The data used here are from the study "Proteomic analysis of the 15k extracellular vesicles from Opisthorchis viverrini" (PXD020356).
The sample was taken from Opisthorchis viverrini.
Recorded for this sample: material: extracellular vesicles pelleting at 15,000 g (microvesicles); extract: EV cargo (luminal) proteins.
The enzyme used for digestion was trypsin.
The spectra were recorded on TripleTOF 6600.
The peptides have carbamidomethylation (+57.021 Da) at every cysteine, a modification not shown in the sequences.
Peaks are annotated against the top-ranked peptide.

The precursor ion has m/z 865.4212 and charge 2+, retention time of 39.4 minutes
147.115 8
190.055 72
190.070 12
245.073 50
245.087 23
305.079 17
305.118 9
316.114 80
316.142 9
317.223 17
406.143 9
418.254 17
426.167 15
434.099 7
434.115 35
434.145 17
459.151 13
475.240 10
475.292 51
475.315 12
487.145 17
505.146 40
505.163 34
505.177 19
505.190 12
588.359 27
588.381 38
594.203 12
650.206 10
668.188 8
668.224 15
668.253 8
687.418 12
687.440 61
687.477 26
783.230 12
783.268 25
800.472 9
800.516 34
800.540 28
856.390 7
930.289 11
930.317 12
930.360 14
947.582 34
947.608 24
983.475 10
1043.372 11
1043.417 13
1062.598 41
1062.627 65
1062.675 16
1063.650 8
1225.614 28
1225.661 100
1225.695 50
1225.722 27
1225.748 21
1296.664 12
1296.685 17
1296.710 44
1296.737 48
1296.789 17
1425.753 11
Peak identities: DEA internal (316.114), b_1 (190.055), y_10 (1062.627), y_7 (687.440), y_5 (475.292), y_11 (1225.695), y_12 (1296.710), y_6 (588.381), b_3 (434.115), y_8 (800.516), b_4 (505.163), y_9 (947.582), y_3 (317.223), b_2 (305.079), b_4-18 (487.145), YDF internal (426.167), b_5 (668.224), b_8 (1043.417), b_7 (930.317), y_13 (1425.753), b_5-18 (650.206), y_1 (147.115)
Proposed peptides:
- [+42.0106]-M[+15.9949]DEAYDFIVLGTGLK [99%]
Modified residues: acetylation on the N-terminus and oxidation on M1 | Chemical formula: C78H120N16O26S | Monoisotopic mass: 1728.8280 Da | Precursor mass error: -0.1 ppm | Explained intensity: 47% | Backbone bonds with an ion: 12 of 14 | Protein's organism: Opisthorchis viverrini | Precursor neutral mass: 1728.828 Da | Residues the ladder does not order: G11-T12, G13-L14